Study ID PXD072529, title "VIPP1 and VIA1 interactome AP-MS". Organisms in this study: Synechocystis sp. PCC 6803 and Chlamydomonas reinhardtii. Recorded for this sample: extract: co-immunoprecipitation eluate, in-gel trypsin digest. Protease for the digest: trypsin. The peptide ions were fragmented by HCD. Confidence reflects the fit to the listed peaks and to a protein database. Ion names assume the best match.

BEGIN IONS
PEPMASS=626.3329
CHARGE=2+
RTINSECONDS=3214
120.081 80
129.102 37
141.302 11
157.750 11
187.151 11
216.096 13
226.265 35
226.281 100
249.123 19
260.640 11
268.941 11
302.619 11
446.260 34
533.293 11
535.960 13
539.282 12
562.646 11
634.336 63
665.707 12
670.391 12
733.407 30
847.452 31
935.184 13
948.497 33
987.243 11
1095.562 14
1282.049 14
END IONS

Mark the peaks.
y4 at 446.26, y5 +S at 533.29, y6 +T at 634.34, y7 +V at 733.41, y8 +N at 847.45, y9 +T at 948.50, y10 +F at 1095.56, y10-H2O(2+) at 539.28, a2 at 129.10, TN internal at 216.10, FT internal at 249.12, imm. F at 120.08

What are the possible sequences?
GVFTNVTSPTTK 99%

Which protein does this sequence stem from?
Sedoheptulose-1,7-bisphosphatase, chloroplastic (SBPase, A8IRK4, Chlamydomonas reinhardtii), residues 304 to 315; number of other genes with the same peptide: 1.

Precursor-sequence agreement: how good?
The calculated value is m/z 626.3326, and the resulting error is +0.5 ppm.